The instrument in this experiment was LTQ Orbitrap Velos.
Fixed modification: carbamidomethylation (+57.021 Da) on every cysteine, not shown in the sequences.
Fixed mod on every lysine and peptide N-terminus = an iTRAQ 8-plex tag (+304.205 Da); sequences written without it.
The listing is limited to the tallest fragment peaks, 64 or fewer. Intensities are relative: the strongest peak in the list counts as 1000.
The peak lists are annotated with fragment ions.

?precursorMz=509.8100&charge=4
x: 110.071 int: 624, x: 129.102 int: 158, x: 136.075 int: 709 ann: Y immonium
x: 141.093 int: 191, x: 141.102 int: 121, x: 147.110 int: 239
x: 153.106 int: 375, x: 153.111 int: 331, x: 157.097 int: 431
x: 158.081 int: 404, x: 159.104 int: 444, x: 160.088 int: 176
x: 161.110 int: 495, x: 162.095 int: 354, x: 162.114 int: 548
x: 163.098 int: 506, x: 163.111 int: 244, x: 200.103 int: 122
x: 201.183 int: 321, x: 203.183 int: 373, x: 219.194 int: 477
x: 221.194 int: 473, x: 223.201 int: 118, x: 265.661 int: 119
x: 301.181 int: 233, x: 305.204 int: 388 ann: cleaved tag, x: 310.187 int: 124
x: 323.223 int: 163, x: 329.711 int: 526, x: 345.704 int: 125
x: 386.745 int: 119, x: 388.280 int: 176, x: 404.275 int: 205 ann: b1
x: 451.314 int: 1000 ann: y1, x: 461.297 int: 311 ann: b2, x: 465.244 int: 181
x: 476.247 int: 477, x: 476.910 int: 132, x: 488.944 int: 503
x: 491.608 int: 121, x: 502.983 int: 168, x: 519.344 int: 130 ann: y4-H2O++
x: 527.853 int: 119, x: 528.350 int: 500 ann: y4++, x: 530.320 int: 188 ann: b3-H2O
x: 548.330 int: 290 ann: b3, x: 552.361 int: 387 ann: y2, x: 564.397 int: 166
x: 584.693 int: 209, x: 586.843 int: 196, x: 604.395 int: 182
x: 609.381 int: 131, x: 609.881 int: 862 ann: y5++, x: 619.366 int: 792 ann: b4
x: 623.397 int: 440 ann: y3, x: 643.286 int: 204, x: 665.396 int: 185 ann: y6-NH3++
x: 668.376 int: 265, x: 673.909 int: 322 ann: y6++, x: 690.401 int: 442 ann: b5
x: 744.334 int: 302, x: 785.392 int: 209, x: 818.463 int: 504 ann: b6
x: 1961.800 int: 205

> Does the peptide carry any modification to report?
The answer is no.

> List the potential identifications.
VGSAAQYKATK
Assignment confidence: 0.99

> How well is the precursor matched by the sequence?
theoretical_mz=509.8121; error=-4.2 ppm.

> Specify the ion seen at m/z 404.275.
The ion at m/z 404.275 is b1, corresponding to the first residue (V), charge 1+.